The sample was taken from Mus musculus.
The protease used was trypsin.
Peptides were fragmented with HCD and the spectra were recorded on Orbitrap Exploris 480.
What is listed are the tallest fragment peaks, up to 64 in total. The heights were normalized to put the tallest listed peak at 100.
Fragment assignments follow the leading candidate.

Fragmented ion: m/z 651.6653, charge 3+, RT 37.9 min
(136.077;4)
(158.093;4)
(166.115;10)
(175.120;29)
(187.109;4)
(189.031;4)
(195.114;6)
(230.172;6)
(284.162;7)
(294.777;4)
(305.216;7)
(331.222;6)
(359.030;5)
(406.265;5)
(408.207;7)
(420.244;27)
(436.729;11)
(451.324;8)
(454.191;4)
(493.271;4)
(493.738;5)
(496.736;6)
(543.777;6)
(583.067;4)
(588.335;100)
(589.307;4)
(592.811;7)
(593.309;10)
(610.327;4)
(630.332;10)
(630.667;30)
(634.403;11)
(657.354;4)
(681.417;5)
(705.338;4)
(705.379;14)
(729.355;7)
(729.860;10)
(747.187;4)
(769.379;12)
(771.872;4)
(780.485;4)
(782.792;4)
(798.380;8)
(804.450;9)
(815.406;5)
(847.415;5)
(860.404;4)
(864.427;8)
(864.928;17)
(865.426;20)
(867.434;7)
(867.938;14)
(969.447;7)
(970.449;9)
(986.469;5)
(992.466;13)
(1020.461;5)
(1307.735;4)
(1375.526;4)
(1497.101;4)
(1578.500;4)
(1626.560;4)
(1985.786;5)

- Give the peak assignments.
  175.120 (y1 +R) | 331.222 (y2 +R) | 166.115 (y2++) | 589.307 (y4 +EE) | 815.406 (y6 +PE) | 408.207 (y6++) | 986.469 (y8 +GN) | 493.738 (y8++) | 592.811 (y10++ +VV) | 406.265 (b1 +[TMTpro]-T) | 769.379 (b4 +M[Oxidation]TD) | 158.093 (y1-NH3) | 798.380 (y6-NH3) | 969.447 (y8-NH3) | 705.379 (b4-CH4SO) | 804.450 (b5-CH4SO) | 630.332 (parent-CH4SO+++) | 305.216 (cleaved tag)

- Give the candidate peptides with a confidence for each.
  [TMTpro]-TM[Oxidation]TDVVGNPEEERR
How sure: very high